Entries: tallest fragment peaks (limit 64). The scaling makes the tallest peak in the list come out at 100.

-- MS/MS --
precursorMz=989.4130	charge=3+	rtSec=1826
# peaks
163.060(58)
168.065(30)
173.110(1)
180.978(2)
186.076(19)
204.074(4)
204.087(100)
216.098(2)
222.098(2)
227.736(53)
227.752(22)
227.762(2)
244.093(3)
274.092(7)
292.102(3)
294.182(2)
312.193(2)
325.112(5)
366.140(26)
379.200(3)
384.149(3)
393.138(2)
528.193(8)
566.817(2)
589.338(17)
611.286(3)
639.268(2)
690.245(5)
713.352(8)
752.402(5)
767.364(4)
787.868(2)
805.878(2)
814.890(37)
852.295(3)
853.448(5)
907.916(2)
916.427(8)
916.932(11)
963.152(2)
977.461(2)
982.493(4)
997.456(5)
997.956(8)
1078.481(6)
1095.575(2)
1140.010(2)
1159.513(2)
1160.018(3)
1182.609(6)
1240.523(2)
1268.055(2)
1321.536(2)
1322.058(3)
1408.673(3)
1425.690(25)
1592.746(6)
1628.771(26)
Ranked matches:
1. NESLETYPLTMK plus an N-glycan near 1541 Da; its composition is open (very likely, 90%)
Measured neutral mass: 2965.217 Da
Peak annotations: 168.07 is HexNAc-2H2O | 186.08 is HexNAc-H2O | 204.09 is HexNAc | 216.10 is a2 | 244.09 is b2 | 294.18 is int. PLT-18 | 312.19 is int. PLT | 366.14 is HexHexNAc | 379.20 is y3 | 528.19 is Hex2HexNAc | 589.34 is y5 | 611.29 is Y2^3+ | 713.35 is Y0^2+ | 752.40 is y6 | 814.89 is Y1^2+ | 853.45 is y7 | 916.43 is Y2^2+ | 916.93 is Y2^2+ 13C | 982.49 is y8 | 997.46 is Y3^2+ | 997.96 is Y3^2+ 13C | 1078.48 is Y4^2+ | 1095.58 is y9 | 1159.51 is Y5^2+ | 1160.02 is Y5^2+ 13C | 1182.61 is y10 | 1425.69 is Y0 | 1628.77 is Y1

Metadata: Enzymatic digestion was performed using trypsin. Peptides were fragmented with HCD.